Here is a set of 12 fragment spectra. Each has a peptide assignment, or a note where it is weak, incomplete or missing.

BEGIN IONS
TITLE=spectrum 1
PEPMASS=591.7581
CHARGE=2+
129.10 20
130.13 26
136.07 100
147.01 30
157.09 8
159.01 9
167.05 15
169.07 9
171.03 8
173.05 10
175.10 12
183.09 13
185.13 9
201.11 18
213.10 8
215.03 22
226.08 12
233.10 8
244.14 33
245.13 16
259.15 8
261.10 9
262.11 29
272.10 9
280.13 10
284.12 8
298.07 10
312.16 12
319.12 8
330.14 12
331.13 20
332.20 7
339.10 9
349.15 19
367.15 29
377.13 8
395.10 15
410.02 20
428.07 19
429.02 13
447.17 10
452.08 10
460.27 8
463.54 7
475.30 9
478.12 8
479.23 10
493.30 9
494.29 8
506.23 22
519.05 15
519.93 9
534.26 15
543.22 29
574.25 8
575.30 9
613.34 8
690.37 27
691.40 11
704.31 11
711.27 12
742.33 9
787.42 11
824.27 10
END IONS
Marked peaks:
- y1, 147.01
- y2, 244.14
- b2, 261.10
- y1-H2O, 129.10
- y1-NH3, 130.13
- y2-H2O, 226.08
- a2, 233.10
- b7-H2O or y8-H3PO4, 824.27
Call: YPEDGLS[Phospho]PPK (98%)

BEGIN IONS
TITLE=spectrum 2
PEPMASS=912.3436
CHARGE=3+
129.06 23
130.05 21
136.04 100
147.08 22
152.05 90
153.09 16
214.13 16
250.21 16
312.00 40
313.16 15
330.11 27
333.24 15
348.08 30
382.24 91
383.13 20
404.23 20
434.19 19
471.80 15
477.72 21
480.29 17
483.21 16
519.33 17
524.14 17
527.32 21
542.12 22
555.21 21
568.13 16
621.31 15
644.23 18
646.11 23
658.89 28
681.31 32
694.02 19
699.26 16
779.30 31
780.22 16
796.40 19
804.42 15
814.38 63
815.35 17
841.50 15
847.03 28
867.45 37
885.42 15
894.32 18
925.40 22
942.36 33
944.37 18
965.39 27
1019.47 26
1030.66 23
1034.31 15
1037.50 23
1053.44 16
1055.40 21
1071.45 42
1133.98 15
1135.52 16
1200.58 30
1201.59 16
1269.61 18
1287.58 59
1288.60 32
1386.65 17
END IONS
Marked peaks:
- y1, 147.08
- y3, 333.24
- y4, 404.23
- y5, 519.33
- y7, 804.42
- y22^3, 841.50
- b2, 214.13
- b4, 480.29
- b7, 779.30
- b9, 965.39
- b9^2, 483.21
- y1-H2O, 129.06
- y16-H3PO4^2, 894.32
- b4-H3PO4, 382.24
- b7-H3PO4, 681.31
- b9-H3PO4, 867.45
- b9-H3PO4^2, 434.19
- b10-H2O, 1034.31
- b10-H3PO4^2, 477.72
- b11-H3PO4, 1055.40
- b11-H2O, 1135.52
- b13-H3PO4^2, 621.31
- b4-H3PO4 M+1, 383.13
- b7 M+1, 780.22
Call: GRVS[Phospho]PSDADSTVSEES[Phospho]S[Phospho]ERDAGEK (30%) or GRVS[Phospho]PSDADSTVS[Phospho]EESS[Phospho]ERDAGEK (25%) or GRVS[Phospho]PSDADST[Phospho]VSEESS[Phospho]ERDAGEK (10%) or GRVS[Phospho]PSDADSTVS[Phospho]EES[Phospho]SERDAGEK (10%)
Too few site-determining ions to place the modification firmly.

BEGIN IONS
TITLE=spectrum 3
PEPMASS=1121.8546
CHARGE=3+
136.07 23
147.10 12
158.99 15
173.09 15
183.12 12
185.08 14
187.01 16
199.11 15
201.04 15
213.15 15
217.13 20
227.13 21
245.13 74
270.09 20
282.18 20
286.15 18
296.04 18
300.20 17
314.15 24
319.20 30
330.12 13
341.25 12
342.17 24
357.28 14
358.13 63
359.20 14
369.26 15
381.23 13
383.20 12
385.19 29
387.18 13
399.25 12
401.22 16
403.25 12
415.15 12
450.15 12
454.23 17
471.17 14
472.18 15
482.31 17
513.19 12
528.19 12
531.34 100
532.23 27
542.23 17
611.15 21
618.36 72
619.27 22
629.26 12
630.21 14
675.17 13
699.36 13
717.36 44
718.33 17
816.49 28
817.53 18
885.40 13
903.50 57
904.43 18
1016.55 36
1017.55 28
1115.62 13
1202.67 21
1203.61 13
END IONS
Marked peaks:
- y1, 147.10
- y3, 319.20
- y5, 531.34
- y6, 618.36
- y7, 717.36
- y8, 816.49
- y9, 903.50
- y10, 1016.55
- y11, 1115.62
- y12, 1202.67
- b2, 245.13
- b3, 358.13
- b4, 471.17
- b5, 528.19
- y7-H2O, 699.36
- b2-H2O, 227.13
- a2, 217.13
- a3, 330.12
- b3 M+1, 359.20
- y5 M+1, 532.23
- y6 M+1, 619.27
- y7 M+1, 718.33
- y8 M+1, 817.53
- y9 M+1, 904.43
- y10 M+1, 1017.55
- y12 M+1, 1203.61
Call: DELLGFTDQSFS[Phospho]PEDAESLSVLSVVSPDTAK (60%) or DELLGFTDQSFSPEDAES[Phospho]LSVLSVVSPDTAK (15%) or DELLGFTDQS[Phospho]FSPEDAESLSVLSVVSPDTAK (15%) or DELLGFT[Phospho]DQSFSPEDAESLSVLSVVSPDTAK (5%)
Too few site-determining ions to place the modification firmly.

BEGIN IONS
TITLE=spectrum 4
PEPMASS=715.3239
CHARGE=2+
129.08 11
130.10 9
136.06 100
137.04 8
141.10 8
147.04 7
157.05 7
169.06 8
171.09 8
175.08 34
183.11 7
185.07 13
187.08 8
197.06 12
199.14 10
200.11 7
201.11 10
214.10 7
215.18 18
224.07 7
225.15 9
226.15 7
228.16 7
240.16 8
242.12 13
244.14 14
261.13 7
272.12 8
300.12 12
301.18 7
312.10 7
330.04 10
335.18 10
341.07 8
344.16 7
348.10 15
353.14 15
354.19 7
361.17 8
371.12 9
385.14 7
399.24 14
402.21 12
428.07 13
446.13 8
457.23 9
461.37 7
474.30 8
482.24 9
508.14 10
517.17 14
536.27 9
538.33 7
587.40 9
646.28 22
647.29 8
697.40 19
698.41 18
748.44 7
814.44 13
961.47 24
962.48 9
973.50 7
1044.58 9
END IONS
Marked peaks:
- y1, 175.08
- y3, 402.21
- y4, 517.17
- y5, 646.28
- b3, 371.12
- y1-H2O, 157.05
- y2-NH3, 272.12
- y2-H2O^2, 136.06
- y3-NH3, 385.14
- y7-H3PO4, 814.44
- y8-H3PO4, 961.47
- b2-H2O, 225.15
- b3-H2O, 353.14
- b5-H3PO4, 587.40
- a2, 215.18
- y5 M+1, 647.29
- y8-H3PO4 M+1, 962.48
Call: ELQFS[Phospho]VEDINR (99%)

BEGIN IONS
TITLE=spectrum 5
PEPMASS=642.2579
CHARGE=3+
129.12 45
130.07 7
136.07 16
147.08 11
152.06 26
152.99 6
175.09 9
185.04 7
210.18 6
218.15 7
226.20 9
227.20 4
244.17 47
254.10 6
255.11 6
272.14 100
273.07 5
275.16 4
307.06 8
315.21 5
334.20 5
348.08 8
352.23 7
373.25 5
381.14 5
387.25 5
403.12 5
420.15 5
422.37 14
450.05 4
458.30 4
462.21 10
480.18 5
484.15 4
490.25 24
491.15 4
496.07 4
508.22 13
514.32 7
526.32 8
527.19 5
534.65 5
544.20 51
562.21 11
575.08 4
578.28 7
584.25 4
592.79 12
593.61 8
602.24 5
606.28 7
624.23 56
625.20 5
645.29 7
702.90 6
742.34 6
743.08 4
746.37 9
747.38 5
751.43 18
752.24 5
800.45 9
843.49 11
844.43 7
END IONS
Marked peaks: no assignments
Call: no peptide assigned

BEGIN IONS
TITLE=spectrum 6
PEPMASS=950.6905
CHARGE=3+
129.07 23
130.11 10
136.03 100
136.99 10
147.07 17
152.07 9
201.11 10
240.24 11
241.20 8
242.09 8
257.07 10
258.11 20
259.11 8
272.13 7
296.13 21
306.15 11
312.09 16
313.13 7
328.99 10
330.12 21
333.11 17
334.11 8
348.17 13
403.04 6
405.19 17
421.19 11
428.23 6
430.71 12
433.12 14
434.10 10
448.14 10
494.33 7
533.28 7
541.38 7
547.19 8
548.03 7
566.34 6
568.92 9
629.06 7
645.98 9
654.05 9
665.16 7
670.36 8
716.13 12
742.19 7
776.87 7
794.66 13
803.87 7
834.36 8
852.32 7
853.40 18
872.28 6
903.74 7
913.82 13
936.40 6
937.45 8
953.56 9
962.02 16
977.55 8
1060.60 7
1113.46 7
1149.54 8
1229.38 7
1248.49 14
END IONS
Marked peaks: no assignments
Call: none found

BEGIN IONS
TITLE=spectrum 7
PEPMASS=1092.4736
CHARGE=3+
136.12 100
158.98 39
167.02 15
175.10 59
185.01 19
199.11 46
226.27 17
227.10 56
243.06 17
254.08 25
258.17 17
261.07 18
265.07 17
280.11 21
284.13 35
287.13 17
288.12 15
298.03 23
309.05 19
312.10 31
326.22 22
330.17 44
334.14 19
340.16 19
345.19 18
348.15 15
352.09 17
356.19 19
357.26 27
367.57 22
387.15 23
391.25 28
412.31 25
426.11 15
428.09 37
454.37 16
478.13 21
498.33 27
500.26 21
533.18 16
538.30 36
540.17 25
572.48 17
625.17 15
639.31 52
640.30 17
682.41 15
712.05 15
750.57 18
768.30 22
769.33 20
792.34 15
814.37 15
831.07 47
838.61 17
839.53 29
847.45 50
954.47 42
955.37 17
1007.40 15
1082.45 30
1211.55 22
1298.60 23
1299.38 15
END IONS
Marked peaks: no assignments
Call: not identified

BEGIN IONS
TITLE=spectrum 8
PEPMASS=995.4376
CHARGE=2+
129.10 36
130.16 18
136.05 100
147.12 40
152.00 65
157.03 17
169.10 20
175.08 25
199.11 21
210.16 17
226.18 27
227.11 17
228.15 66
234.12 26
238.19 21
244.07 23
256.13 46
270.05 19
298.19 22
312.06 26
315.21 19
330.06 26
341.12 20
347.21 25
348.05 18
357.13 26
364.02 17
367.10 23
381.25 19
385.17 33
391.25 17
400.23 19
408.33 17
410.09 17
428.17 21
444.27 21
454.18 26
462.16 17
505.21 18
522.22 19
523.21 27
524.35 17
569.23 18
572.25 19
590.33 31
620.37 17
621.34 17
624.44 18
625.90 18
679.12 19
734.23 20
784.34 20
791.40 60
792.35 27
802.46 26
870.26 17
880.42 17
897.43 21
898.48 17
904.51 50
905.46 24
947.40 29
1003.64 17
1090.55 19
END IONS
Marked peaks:
- y3, 347.21
- y6, 620.37
- y7, 734.23
- y8, 791.40
- y9, 904.51
- y10, 1003.64
- y11, 1090.55
- b2, 175.08
- y1-H2O, 129.10
- y2-H2O, 228.15
- y4-H2O, 444.27
- b2-H2O, 157.03
- b3-H2O, 256.13
- b4-H2O, 385.17
- y1 or a2, 147.12
- y4 or a5, 462.16
- y8 M+1, 792.35
- y9 M+1, 905.46
Call: SSVESS[Phospho]ENSVLGNSADTVK (40%) or SSVES[Phospho]SENSVLGNSADTVK (35%) or SS[Phospho]VESSENSVLGNSADTVK (10%) or S[Phospho]SVESSENSVLGNSADTVK (5%)
Too few site-determining ions to place the modification firmly.

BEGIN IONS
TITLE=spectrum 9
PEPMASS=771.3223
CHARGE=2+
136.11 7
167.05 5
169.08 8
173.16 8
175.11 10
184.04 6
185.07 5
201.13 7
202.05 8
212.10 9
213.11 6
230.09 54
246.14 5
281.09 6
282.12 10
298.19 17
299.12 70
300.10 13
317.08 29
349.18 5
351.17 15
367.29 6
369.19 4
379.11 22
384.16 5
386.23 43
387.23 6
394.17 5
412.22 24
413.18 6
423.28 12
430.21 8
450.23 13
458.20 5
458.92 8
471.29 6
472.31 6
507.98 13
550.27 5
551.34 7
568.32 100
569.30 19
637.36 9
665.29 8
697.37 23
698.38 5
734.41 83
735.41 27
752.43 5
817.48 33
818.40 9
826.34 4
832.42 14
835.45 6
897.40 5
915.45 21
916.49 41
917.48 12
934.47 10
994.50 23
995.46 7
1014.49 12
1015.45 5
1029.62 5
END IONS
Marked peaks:
- y1, 175.11
- y2, 246.14
- y4, 471.29
- y5, 568.32
- y7, 832.42
- b2, 230.09
- b3, 317.08
- b4, 430.21
- y5-H2O, 550.27
- y5-NH3, 551.34
- y6-H3PO4, 637.36
- y7-H3PO4, 734.41
- y8-H3PO4, 915.45
- y8-H3PO4^2, 458.20
- y9-H3PO4, 1014.49
- y9-H3PO4^2, 507.98
- y12-H3PO4^2, 665.29
- b2-H2O, 212.10
- b3-H2O, 299.12
- b4-H2O, 412.22
- a2, 202.05
- y5 M+1, 569.30
- y9-H3PO4 M+1, 1015.45
Call: NDSIVT[Phospho]PS[Phospho]PPQAR (99%)

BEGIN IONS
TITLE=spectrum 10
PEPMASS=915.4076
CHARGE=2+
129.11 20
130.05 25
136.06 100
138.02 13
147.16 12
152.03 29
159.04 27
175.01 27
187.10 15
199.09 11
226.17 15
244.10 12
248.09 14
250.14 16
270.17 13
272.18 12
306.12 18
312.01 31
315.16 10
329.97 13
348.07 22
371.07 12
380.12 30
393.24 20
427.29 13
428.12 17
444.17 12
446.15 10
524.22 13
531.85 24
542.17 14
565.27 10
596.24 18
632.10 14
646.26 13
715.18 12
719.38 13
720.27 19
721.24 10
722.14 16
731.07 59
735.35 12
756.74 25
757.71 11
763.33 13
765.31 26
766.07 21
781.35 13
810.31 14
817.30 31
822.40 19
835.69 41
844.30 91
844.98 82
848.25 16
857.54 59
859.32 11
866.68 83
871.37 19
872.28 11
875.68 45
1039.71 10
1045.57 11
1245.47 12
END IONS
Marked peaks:
- y2, 306.12
- y3, 393.24
- y6, 720.27
- y9^2, 531.85
- y10^2, 596.24
- y11^2, 632.10
- y13^2, 731.07
- y7-NH3, 859.32
- y11-NH3, 1245.47
- b3-H3PO4, 272.18
- y1 or a2, 175.01
- prec-H3PO4^2, 866.68
- y6 M+1, 721.24
Call: TTS[Phospho]PTAESVRPTESMR (90%)

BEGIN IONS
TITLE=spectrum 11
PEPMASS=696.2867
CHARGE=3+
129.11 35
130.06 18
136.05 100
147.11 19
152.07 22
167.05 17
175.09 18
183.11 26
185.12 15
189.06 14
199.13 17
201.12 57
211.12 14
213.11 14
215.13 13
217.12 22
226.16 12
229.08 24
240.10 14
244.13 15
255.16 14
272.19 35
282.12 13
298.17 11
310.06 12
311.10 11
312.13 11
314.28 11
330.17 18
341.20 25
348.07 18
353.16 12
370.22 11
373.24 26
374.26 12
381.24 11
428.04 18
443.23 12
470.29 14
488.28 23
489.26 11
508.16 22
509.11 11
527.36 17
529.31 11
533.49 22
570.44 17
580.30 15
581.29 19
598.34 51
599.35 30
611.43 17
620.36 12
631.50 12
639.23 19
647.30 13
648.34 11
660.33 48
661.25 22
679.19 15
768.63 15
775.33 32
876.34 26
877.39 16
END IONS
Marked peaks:
- y1, 175.09
- y2, 272.19
- y3, 373.24
- y4, 488.28
- y6, 660.33
- y7, 775.33
- y8, 876.34
- b2, 229.08
- b4, 443.23
- y2-NH3, 255.16
- y4-H2O, 470.29
- b2-H2O, 211.12
- a2, 201.12
- y6 M+1, 661.25
- y8 M+1, 877.39
Call: EVVDTLS[Phospho]NGSETDGDDTPR (45%) or EVVDTLSNGS[Phospho]ETDGDDTPR (30%) or EVVDT[Phospho]LSNGSETDGDDTPR (20%)
Too few site-determining ions to place the modification firmly.

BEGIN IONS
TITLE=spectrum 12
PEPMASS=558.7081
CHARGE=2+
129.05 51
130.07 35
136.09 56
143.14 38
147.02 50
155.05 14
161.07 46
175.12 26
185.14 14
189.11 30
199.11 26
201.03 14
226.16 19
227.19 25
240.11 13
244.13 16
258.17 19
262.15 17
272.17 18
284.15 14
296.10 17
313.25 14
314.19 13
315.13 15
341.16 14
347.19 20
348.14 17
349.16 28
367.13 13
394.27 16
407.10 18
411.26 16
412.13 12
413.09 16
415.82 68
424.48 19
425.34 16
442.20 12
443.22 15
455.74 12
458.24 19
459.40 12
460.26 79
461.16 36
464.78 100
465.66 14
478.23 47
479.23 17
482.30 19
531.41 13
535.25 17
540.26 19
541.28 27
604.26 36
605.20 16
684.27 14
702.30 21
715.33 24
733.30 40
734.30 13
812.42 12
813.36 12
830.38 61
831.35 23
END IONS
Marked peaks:
- y1, 147.02
- y2, 262.15
- y3, 349.16
- y4, 478.23
- y5, 535.25
- y6, 702.30
- y8^2, 464.78
- b2, 189.11
- y1-H2O, 129.05
- y2-H2O, 244.13
- y4-H2O, 460.26
- y6-H3PO4, 604.26
- y6-H2O, 684.27
- y7-H3PO4, 733.30
- y8-H3PO4, 830.38
- y8-H3PO4^2, 415.82
- b6-H3PO4, 541.28
- a2, 161.07
- a3, 258.17
- y4 M+1, 479.23
- y6-H3PO4 M+1, 605.20
- y7-H3PO4 M+1, 734.30
Call: STPES[Phospho]GESDK (98%)

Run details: Origin (species): Mus musculus. The mass spectrometer used for acquisition was Orbitrap Fusion Lumos. Fragments were measured at unit resolution, so match them within 0.5 m/z.